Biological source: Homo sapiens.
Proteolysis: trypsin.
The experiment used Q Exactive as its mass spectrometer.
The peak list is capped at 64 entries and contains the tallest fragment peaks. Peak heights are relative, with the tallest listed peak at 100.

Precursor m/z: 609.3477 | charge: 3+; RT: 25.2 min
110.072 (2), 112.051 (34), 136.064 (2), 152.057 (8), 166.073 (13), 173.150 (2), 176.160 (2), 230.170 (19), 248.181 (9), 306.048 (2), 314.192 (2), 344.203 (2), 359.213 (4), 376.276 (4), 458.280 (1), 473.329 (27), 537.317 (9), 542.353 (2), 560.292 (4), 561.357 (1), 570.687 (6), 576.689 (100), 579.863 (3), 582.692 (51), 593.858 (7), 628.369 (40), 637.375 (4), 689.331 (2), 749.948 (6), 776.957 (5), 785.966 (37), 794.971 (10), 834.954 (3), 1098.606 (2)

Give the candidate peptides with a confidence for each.
[TMT6plex]-EVEK[TMT6plex]ELS[Phospho]PK[TMT6plex], probability 99%

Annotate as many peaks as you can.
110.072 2 n/a
112.051 34 n/a
136.064 2 n/a
152.057 8 n/a
166.073 13 n/a
173.150 2 n/a
176.160 2 n/a
230.170 19 cleaved tag
248.181 9 n/a
306.048 2 n/a
314.192 2 n/a
344.203 2 n/a
359.213 4 b1
376.276 4 y1
458.280 1 b2
473.329 27 y2
537.317 9 b5(2+)
542.353 2 y3-98
560.292 4 n/a
561.357 1 n/a
570.687 6 n/a
576.689 100 precursor-98(3+)
579.863 3 n/a
582.692 51 n/a
593.858 7 b6(2+)
628.369 40 b7-98(2+)
637.375 4 n/a
689.331 2 n/a
749.948 6 n/a
776.957 5 n/a
785.966 37 n/a
794.971 10 n/a
834.954 3 n/a
1098.606 2 n/a